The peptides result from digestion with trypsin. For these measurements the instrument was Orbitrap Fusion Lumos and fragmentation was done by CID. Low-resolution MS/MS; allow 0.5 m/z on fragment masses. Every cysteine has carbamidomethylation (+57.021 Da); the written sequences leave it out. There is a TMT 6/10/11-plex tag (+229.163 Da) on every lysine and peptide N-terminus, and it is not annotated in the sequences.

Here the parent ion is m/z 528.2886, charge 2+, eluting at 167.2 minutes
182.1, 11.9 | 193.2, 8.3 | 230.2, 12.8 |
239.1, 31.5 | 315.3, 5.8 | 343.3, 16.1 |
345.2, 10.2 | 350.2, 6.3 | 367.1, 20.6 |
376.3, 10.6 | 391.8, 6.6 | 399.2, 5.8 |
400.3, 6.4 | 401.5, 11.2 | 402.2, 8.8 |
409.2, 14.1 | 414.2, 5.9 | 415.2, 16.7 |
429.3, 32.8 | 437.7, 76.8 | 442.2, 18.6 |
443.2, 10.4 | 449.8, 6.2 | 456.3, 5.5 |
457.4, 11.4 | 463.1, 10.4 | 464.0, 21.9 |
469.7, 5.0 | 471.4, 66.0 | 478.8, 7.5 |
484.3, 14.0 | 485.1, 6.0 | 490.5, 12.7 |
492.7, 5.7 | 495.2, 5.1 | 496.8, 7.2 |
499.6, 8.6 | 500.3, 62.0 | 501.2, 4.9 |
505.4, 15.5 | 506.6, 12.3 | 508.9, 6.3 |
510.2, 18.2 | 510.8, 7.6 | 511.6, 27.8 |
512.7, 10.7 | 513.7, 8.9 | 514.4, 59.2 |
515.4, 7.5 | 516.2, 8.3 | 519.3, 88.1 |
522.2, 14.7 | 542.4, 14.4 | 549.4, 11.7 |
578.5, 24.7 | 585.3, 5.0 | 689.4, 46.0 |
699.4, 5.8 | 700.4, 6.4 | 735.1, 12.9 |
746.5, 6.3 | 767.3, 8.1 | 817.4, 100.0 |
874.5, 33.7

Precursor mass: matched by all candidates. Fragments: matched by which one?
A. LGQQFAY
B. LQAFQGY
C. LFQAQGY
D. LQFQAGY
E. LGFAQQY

B = LQAFQGY.

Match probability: 99%
Peak annotations:
- y1, 182.1
- y2, 239.1
- a1, 315.3
- b1, 343.3
- y3-NH3, 350.2
- y3, 367.1
- b2, 471.4
- a3 or y4, 514.4
- parent-H2O^2+, 519.3
- b3, 542.4
- y5, 585.3
- b4, 689.4
- b5, 817.4
- b6, 874.5